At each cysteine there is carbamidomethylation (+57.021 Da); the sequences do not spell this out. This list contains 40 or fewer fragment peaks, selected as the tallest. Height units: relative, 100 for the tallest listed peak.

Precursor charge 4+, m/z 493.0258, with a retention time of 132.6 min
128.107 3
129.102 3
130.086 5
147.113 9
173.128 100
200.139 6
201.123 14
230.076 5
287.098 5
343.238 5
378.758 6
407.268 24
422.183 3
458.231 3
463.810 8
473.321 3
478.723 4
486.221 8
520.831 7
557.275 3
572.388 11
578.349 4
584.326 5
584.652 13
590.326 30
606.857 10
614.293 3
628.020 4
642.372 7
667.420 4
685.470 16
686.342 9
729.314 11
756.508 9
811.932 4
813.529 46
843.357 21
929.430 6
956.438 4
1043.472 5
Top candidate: SLERAEAGDNLGALVRGLK
Chance of being right: 0.99
Mods: none | Formula: C83H145N27O28 | Monoisotopic mass: 1968.0752 Da | Share of listed intensity explained: 78% | Cleavages seen: 13 of 18 | Species: Homo sapiens | Observed mass: 1968.074 Da
Peak identities: 147.113 is y1; 473.321 is y4; 572.388 is y5; 685.470 is y6; 343.238 is y6^2+; 756.508 is y7; 378.758 is y7^2+; 813.529 is y8; 407.268 is y8^2+; 463.810 is y9^2+; 520.831 is y10^2+; 578.349 is y11^2+; 606.857 is y12^2+; 642.372 is y13^2+; 590.326 is y17^3+; 628.020 is y18^3+; 201.123 is b2; 686.342 is b6; 929.430 is b9; 1043.472 is b10; 129.102 is y1-18; 130.086 is y1-17; 173.128 is a2; 230.076 is internal-DN; 287.098 is internal-GDN

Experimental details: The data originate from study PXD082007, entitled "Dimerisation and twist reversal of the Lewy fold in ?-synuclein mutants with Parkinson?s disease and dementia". The biological material was derived from Homo sapiens. Recorded for this sample: material: brain; extract: sarkosyl-insoluble fraction; method: label-free LC-MS/MS, Q Exactive Plus. The enzyme used for digestion was trypsin. Tandem mass spectra were obtained by HCD.